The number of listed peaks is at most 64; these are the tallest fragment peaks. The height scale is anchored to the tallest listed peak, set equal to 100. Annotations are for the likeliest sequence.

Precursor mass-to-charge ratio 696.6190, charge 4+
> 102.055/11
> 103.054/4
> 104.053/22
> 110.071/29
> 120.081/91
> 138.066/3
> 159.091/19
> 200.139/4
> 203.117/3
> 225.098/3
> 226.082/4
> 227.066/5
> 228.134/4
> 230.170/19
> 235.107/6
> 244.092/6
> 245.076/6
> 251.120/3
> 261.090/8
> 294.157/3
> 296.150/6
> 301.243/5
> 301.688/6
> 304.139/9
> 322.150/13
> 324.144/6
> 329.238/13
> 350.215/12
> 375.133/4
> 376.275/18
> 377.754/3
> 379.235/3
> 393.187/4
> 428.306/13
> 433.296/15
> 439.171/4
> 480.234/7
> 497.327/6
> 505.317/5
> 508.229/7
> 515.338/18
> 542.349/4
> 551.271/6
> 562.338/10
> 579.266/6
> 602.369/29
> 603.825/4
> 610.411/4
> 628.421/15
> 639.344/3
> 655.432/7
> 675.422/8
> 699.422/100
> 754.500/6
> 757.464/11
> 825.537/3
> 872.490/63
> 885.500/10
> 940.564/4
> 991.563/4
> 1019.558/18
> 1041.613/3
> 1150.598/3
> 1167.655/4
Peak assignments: 376.275 y1 +K[TMT6plex]; 505.317 y2 +E; 602.369 y3 +P; 301.688 y3(2+); 699.422 y4 +P; 350.215 y4(2+); 885.500 y5 +W; 603.825 y8(2+) +PSH; 639.344 y9(2+) +A; 329.238 b1 +[TMT6plex]-V; 428.306 b2 +V; 515.338 b3 +S; 628.421 b4 +L; 757.464 b5 +E; 872.490 b6 +D; 1019.558 b7 +F; 1150.598 b8 +M; 497.327 b3-H2O; 610.411 b4-H2O; 301.243 a1; 991.563 a7; 200.139 int(NL-CO); 225.098 int(SH); 226.082 int(EN-H2O); 227.066 int(ED-H2O); 228.134 int(NL); 244.092 int(EN); 245.076 int(ED); 261.090 int(ME); 296.150 int(HW-CO); 304.139 int(PSH-H2O); 322.150 int(PSH); 324.144 int(HW); 375.133 int(MEN); 393.187 int(APSH); 508.229 int(PSHW); 102.055 Imm-E; 104.053 Imm-M; 110.071 Imm-H; 120.081 Imm-F; 159.091 Imm-W; 230.170 whole tag
Possible sequences:
1) [TMT6plex]-VVSLEDFMENLAPSHWPPEK[TMT6plex] 99%
Mods: a TMT 6/10/11-plex tag on the N-terminus and a TMT 6/10/11-plex tag on K20 | Elemental formula: C122[13C]8H197N27[15N]2O36S | Precursor mass error: +2.3 ppm | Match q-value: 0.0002 | From protein: GDP-fucose protein O-fucosyltransferase 1 (Pofut1, Q91ZW2) | Location: 107-126 | Order not fixed by the main ion series: E9-L11, P13-H15
Further peaks fit a co-eluting peptide: [TMT6plex]-AQILVADTWSVLEGK[TMT6plex]/3 at m/z 696.74, with 433.296 y2; 542.349 b3; 562.338 y3; 655.432 b4; 675.422 y4; 754.500 b5; 825.537 b6; 940.564 b7; 1041.613 b8

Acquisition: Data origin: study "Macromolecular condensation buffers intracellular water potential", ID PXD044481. The sample under study is from Mus musculus. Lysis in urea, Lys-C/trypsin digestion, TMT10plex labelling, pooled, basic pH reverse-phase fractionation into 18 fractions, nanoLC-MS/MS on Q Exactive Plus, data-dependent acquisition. Experimental condition: material: primary lung fibroblasts; tmt channels: control, hypoosmotic, hyperosmotic, low temperature, high temperature (duplicates) mixed in one run. The digestion used trypsin. Peptide fragmentation: HCD.